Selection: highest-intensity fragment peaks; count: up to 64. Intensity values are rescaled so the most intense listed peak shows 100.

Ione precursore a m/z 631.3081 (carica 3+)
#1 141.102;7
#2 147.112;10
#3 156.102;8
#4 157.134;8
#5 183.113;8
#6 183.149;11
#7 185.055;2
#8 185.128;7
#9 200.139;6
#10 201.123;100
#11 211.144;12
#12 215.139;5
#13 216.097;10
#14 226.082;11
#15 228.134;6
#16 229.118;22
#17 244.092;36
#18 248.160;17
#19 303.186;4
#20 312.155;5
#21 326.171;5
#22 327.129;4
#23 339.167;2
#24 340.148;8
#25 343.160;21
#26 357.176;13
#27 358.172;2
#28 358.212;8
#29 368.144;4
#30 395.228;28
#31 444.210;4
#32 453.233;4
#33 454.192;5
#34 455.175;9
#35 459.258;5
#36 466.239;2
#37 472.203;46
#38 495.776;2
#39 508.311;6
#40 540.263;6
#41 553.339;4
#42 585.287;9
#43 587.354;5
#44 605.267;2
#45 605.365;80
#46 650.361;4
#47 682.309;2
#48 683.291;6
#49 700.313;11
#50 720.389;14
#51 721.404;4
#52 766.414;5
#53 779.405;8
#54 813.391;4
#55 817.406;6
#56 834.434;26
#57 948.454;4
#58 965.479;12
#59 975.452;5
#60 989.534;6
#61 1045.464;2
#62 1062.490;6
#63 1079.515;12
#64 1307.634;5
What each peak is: {"147.11": "y(1) +K", "248.16": "y(2) +T", "395.23": "y(3) +F", "508.31": "y(4) +L", "605.37": "y(5) +P", "303.19": "y(5)^2", "720.39": "y(6) +D", "834.43": "y(7) +N", "965.48": "y(8) +M", "1079.52": "y(9) +N", "540.26": "y(9)^2", "1307.63": "y(11) +DI", "229.12": "b(2) +DI", "343.16": "b(3) +N", "472.20": "b(4) +E", "585.29": "b(5) +I", "700.31": "b(6) +D", "813.39": "b(7) +I", "587.35": "y(5)-H2O", "817.41": "y(7)-NH3", "948.45": "y(8)-NH3", "1062.49": "y(9)-NH3", "454.19": "b(4)-H2O", "455.18": "b(4)-NH3", "682.31": "b(6)-H2O", "683.29": "b(6)-NH3", "201.12": "a(2)", "444.21": "a(4)", "183.15": "internal PL-CO", "200.14": "internal IN-CO", "211.14": "internal PL", "216.10": "internal NE-CO", "226.08": "internal NE-H2O", "228.13": "internal IN", "244.09": "internal NE", "326.17": "internal DPL", "327.13": "internal NDP", "339.17": "internal INE-H2O", "357.18": "internal INE", "358.21": "internal PLF", "459.26": "internal PLFT"}
Candidate: DINEIDINMNDPLFTK
Estimated confidence: 99%
Elemental formula: C82H130N20O29S; Calculated mass: 1890.9033 Da; Organism: Rattus norvegicus; Precursor neutral mass: 1890.902 Da; Order taken from the database: D1-I2

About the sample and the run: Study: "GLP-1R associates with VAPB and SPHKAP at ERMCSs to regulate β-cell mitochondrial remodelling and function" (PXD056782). organism=Rattus norvegicus. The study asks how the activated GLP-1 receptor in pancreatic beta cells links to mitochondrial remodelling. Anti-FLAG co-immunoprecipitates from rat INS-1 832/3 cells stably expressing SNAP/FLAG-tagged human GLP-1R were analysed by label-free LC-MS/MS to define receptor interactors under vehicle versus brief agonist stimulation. Recorded for this sample: material: beta cell line (insulinoma cells); extract: anti-FLAG co-immunoprecipitate, on-bead tryptic digest. For digestion, trypsin was used. Setup: Q Exactive, HCD.